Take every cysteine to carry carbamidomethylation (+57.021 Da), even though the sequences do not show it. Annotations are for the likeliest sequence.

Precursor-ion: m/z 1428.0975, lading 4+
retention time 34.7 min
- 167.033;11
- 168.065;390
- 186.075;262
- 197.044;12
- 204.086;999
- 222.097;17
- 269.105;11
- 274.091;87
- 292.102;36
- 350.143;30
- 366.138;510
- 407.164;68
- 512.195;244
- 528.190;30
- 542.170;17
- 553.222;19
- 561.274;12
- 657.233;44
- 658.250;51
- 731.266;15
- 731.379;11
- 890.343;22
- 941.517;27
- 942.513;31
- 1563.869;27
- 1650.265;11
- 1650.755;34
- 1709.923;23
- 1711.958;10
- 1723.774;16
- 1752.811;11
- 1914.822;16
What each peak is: no ion series assigned
Candidate: not identified

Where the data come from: Digest: trypsin. Ion dissociation was performed by HCD.